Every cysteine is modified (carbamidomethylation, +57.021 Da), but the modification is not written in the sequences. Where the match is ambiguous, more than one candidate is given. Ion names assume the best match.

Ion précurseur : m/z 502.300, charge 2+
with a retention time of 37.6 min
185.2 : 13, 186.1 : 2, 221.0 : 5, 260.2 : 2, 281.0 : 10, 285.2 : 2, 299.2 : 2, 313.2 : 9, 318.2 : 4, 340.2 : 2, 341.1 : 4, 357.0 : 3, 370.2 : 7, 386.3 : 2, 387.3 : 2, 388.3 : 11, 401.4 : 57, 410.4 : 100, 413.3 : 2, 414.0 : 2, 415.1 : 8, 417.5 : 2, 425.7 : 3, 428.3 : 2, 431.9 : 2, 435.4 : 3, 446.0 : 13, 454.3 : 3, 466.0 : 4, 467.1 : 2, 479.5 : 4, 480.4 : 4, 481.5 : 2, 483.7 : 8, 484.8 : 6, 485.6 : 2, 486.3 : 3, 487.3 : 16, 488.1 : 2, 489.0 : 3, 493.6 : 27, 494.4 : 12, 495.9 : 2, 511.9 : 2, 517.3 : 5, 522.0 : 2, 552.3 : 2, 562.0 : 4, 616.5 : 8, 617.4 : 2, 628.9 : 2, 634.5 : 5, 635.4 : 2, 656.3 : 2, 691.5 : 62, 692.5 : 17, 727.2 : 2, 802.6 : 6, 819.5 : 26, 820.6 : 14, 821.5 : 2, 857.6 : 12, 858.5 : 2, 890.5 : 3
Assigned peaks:
ion	m/z
y_2 +IK	260.2
y_3 +Q	388.3
y_4 +V	487.3
y_5 +F	634.5
y_6 +G	691.5
y_7 +Q	819.5
y_7++	410.4
y_8 +A	890.5
y_8++	446.0
b_2 +LA	185.2
b_3 +Q	313.2
b_4 +G	370.2
b_5 +F	517.3
b_6 +V	616.5
b_8 +QI	857.6
a_3	285.2
parent-H2O++	493.6
y_4 iso1	488.1
y_5 iso1	635.4
y_6 iso1	692.5
y_7 iso1	820.6
b_8 iso1	858.5
Candidates, best first: {"LAQGFVQIK": "99%"}
Formula: C47H78N12O12 | Explained intensity: 65% | Bonds covered: 8 of 8 | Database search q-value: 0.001 | From protein: aspartyl aminopeptidase (ACA1_366680, L8GPK5) | Protein positions: 65-73 | Protein's organism: Acanthamoeba castellanii | Observed mass: 1002.585 Da | Specificity: one end was not made by the enzyme | Stretches of unproven order: none

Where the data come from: Derived from Acanthamoeba castellanii. Sample details: strain: ATCC 30010; material: extracellular vesicles from culture supernatant; medium: PYG medium (proteose peptone yeast extract glucose); extract: exosome-like vesicle protein, trypsin digest, desalted. Digestion enzyme: trypsin. The fragmentation method was CID, and the measurements were made on LTQ Orbitrap. Fragment masses are of low resolution, good to about 0.5 m/z.